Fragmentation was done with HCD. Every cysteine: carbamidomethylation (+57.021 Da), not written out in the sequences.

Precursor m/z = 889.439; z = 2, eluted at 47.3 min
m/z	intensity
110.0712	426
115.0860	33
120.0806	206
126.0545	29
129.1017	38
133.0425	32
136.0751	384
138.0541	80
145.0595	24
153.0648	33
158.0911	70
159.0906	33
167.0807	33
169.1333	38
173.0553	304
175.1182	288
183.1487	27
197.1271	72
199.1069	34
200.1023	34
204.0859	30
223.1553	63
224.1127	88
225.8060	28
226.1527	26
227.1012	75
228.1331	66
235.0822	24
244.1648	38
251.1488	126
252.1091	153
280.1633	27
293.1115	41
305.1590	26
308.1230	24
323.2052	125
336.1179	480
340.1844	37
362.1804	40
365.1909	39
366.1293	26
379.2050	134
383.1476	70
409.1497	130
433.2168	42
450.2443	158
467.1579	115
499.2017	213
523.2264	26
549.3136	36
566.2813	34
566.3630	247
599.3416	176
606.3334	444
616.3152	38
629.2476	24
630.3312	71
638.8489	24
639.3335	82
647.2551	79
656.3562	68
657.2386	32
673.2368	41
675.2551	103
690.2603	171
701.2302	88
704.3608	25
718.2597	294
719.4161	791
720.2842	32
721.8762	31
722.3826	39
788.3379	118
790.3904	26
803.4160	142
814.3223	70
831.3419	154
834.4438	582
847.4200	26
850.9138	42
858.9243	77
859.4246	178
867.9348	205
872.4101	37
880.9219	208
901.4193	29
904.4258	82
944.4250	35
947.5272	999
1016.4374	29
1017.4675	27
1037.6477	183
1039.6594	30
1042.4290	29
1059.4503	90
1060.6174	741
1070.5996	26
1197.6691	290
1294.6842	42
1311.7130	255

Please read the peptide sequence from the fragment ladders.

Taking the precursor at m/z 889.439 with its charge of 2+, we get a neutral mass of 1776.863 Da.

y series | from C-terminus | start H2O + H+ (19.018):
y1 175.1182: +156.1004 = R
y3 379.2050: +204.0868 = a mass that would fit F + G
y4 450.2443: +71.0393 = A
y5 549.3136: +99.0693 = V
y6 606.3334: +57.0198 = G
y7 719.4161: +113.0827 = L/I
y8 834.4438: +115.0277 = D
y9 947.5272: +113.0834 = L/I
y10 1060.6174: +113.0902 = L/I
y11 1197.6691: +137.0517 = H
y12 1311.7130: +114.0439 = N
Delta mass, final y ion to intact peptide (MH+): 466.16 = an unread stretch

Here is the b series, read from the N-terminus and starting from a proton (1.007):
b ion 173.0553: +172.0480 = a mass that would fit D + G
b ion 336.1179: +163.0626 = Y
b ion 467.1579: +131.0400 = M
b ion 718.2597: +251.1018 = a mass that would fit H + N
b ion 831.3419: +113.0822 = L/I
b ion 944.4250: +113.0831 = L/I
b ion 1059.4503: +115.0253 = D

These singly charged ions give only part of the sequence: <172.0480>YMNHLLDLGVA<204.0868>R. Leu and Ile weigh the same, so both are written L.

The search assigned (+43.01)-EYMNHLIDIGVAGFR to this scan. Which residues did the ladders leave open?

Gap 172.0480 -> (+43.01)-E (172.048)
Gap 204.0868 -> GF (204.090)
Total: 1776.862 Da calculated, 1776.863 Da from the precursor.

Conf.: 99%
Peak annotations:
110.0712  imm. H
120.0806  imm. F
136.0751  imm. Y
145.0595  a(1)
158.0911  y(1)-NH3
173.0553  b(1)
175.1182  y(1)
223.1553  int. HL-CO
224.1127  int. NH-CO
228.1331  int. GVA
251.1488  int. HL
252.1091  int. NH
305.1590  y(2)-NH3
308.1230  a(2)
336.1179  b(2)
362.1804  y(3)-NH3
365.1909  int. NHL
379.2050  y(3)
383.1476  int. MNH
409.1497  int. YMN
433.2168  y(4)-NH3
450.2443  y(4)
467.1579  b(3)
549.3136  y(5)
599.3416  y(11)^2+
606.3334  y(6)
656.3562  y(12)^2+
690.2603  a(5)
701.2302  b(5)-NH3
718.2597  b(5)
719.4161  y(7)
721.8762  y(13)^2+
722.3826  y(13)^2+ iso1
803.4160  y(14)^2+
814.3223  b(6)-NH3
831.3419  b(6)
834.4438  y(8)
880.9219  parent-NH3^2+
944.4250  b(7)
947.5272  y(9)
1042.4290  b(8)-NH3
1059.4503  b(8)
1060.6174  y(10)
1197.6691  y(11)
1294.6842  y(12)-NH3
1311.7130  y(12)